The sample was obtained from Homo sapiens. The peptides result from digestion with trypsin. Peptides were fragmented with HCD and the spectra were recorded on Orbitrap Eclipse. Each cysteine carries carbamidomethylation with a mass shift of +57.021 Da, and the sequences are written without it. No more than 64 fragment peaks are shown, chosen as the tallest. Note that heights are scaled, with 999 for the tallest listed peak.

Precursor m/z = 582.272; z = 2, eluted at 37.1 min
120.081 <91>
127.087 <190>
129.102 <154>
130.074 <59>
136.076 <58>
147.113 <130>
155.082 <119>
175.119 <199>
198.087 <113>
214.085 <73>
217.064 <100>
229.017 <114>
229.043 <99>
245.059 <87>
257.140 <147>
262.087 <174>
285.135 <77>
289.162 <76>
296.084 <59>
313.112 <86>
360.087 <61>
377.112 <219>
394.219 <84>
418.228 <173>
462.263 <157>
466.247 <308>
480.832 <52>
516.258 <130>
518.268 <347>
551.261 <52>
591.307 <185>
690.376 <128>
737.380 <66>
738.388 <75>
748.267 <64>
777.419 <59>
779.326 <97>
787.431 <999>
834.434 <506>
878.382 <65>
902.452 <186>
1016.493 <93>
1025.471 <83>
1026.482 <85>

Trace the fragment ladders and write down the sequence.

The neutral mass of the precursor (m/z 582.272, 2+) is 1162.529 Da.

y ions read from the C-terminal end; the starting point is water plus a proton (19.018):
y1 175.119: +156.101 = R
y? 462.263: +287.144 = perhaps M + R, or T + W (order unknown)
y? 591.307: +129.044 = E
y? 690.376: +99.069 = V
y? 787.431: +97.055 = P
y? 902.452: +115.021 = D
y? 1016.493: +114.041 = N
From the final y ion to the whole peptide (MH+): 147.04 = M(+15.99)

b ladder, read from the N-terminal end, beginning with a proton (1.007):
b2 262.087: +261.080 = perhaps C(+57.02) + T, or M(+15.99) + N (order unknown)
b3 377.112: +115.025 = D

Result: M(ox)NDPVE{287.144}R, incomplete where a mass is shown.

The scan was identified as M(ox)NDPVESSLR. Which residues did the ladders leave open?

SSL weighs 287.148, for the gap of 287.144.
The whole peptide comes to 1162.529 Da, against 1162.529 measured.

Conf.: 0.99
Annotation: y1+ = 175.119, y4+ = 462.263, y5+ = 591.307, y6+ = 690.376, y7+ = 787.431, y7++ = 394.219, y8+ = 902.452, y9+ = 1016.493, b2+ = 262.087, b3+ = 377.112, b2-CH4SO+ = 198.087, b2-NH3+ = 245.059, b3-CH4SO+ = 313.112, b3-NH3+ = 360.087